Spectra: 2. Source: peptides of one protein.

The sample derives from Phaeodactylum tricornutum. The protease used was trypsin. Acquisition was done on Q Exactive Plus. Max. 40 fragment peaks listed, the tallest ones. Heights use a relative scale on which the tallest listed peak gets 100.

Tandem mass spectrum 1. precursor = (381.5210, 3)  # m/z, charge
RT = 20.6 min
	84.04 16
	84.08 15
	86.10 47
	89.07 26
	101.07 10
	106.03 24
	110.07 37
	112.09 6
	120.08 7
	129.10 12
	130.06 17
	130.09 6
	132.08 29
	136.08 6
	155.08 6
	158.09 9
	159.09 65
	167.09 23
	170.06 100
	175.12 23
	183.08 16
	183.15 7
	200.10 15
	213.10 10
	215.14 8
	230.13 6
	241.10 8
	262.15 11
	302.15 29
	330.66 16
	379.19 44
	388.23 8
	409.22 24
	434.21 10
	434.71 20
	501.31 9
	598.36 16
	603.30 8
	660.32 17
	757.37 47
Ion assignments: 175.12 = y1 +R, 262.15 = y2 +S, 409.22 = y3 +F, 603.30 = y4 +H(cam), 302.15 = y4++, 660.32 = y5 +G, 330.66 = y5++, 757.37 = y6 +P, 379.19 = y6++, 158.09 = y1-NH3, 434.21 = y7-H2O++, 434.71 = y7-NH3++, 230.13 = a2, 155.08 = PG internal, 200.10 = AQ internal, 84.04 = imm. Q-NH3, 101.07 = imm. Q, 110.07 = imm. H, 112.09 = imm. R-NH3, 120.08 = imm. F, 159.09 = imm. W
Sequence: WAQPGH(cam)FSR
How sure: 90%

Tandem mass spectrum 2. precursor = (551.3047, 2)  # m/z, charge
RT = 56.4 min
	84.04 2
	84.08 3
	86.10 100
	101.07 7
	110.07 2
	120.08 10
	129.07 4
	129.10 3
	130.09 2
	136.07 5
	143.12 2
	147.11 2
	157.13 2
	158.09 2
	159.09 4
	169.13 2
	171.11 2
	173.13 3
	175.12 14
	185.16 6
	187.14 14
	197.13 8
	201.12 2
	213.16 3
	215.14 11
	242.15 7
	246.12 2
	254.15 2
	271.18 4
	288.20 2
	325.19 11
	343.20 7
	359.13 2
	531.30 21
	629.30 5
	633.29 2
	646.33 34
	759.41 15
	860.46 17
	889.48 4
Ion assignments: 175.12 = y1 +R, 288.20 = y2 +L, 531.30 = y4 +GW, 646.33 = y5 +N(deam), 759.41 = y6 +I, 860.46 = y7 +T, 129.07 = b2 +GA, 242.15 = b3 +I, 343.20 = b4 +T, 158.09 = y1-NH3, 271.18 = y2-NH3, 629.30 = y5-NH3, 325.19 = b4-H2O, 101.07 = a2, 187.14 = IT-CO internal, 197.13 = IT-H2O internal, 215.14 = IT internal, 359.13 = N(deam)GW internal, 86.10 = imm. L/I, 159.09 = imm. W
Sequence: GAITIN(deam)GWLR
How sure: 99%

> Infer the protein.
Photosystem I P700 chlorophyll a apoprotein A1 (psaA, A0T0L9).

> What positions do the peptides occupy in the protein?
WAQPGHFSR (29-37), GAITINGWLR (639-648).

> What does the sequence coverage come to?
Coverage by residue: 19 of 752 (3%).